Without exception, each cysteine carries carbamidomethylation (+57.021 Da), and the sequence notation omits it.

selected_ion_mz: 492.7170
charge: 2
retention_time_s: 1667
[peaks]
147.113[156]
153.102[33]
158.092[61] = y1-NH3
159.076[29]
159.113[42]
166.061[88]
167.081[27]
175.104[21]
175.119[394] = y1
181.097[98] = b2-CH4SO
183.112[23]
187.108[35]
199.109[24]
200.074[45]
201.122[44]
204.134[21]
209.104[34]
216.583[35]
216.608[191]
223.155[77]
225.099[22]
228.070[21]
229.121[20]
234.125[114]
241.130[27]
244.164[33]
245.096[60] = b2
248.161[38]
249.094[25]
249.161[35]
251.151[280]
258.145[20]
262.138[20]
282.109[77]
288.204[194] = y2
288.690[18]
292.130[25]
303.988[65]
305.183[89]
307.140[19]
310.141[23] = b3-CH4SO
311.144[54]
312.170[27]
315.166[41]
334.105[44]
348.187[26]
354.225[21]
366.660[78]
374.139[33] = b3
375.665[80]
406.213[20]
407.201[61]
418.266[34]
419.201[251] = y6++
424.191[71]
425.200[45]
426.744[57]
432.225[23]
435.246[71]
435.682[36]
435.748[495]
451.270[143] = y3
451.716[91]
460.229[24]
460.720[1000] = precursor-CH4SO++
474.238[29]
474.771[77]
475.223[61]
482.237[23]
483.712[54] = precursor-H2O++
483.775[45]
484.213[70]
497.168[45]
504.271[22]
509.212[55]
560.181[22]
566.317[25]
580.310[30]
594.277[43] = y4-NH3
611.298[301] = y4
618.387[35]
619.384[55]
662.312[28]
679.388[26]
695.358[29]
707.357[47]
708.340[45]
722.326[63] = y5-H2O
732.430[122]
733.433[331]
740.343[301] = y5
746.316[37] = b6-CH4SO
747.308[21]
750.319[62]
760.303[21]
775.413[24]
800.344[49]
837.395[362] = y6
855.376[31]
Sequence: M[Oxidation]PECYIR (99%)
Mods: oxidation on M1
Elemental formula: C41H65N11O13S2
Precursor error: -1.0 ppm
Explained intensity: 42%
Protein: U6 snRNA-associated Sm-like protein LSm4 (LSM4, Q3ZBK6)
Residues: 56-62
Organism: Bos taurus
Observed mass: 983.419 Da
Probably co-isolated: LHNSLIGTK, charge 2, m/z 491.79; its peaks: 147.113 [y1], 248.161 [y2], 251.151 [b2], 305.183 [y3], 418.266 [y4], 618.387 [y6], 732.430 [y7]

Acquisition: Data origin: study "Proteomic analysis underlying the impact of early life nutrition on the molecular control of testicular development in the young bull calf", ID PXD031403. In terms of species, the sample is from Bos taurus. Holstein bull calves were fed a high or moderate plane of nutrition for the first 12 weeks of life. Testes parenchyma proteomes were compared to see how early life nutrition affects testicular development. Sample details: material: testes parenchyma. Protein digestion was performed with trypsin. MS2 spectra: HCD, acquired on Q Exactive.